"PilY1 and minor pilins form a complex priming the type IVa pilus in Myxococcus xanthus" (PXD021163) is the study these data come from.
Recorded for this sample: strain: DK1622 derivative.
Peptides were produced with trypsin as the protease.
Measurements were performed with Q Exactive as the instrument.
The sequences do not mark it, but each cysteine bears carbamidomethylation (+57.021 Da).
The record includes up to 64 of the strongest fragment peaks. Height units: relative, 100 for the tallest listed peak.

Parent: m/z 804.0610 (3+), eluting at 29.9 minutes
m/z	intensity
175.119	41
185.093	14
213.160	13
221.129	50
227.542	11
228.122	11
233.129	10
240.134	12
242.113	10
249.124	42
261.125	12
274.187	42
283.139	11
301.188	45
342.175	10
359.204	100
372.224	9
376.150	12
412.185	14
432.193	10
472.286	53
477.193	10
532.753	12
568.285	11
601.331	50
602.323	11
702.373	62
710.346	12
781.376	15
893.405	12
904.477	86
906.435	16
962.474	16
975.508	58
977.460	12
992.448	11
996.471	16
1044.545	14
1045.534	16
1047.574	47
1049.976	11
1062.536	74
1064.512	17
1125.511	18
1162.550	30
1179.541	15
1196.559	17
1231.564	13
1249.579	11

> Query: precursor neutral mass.
M = (m/z − 1.00728) × 3 = 2409.161 Da.

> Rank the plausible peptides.
GGAPYDTSKDVASVSATTTEIPSR
Estimated confidence: very high
Other contenders: none found

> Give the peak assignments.
m/z 175.12: y1
m/z 185.09: int(PS)
m/z 233.13: int(PY-CO)
m/z 261.13: int(PY)
m/z 283.14: b4
m/z 342.18: y3-NH3
m/z 359.20: y3
m/z 376.15: int(PYD)
m/z 472.29: y4
m/z 601.33: y5
m/z 702.37: y6
m/z 904.48: y8
m/z 975.51: y9
m/z 992.45: b10
m/z 1044.55: y10-H2O
m/z 1045.53: y10-NH3
m/z 1062.54: y10
m/z 1064.51: y20++
m/z 1162.55: b12
m/z 1231.56: b13-H2O
m/z 1249.58: b13

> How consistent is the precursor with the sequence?
That is an error of -2.0 ppm, since the calculated m/z is 804.0626.

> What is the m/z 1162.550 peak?
The ion observed at m/z 1162.550 is b12. It represents the first 12 residues (GGAPYDTSKDVA), charge 1+.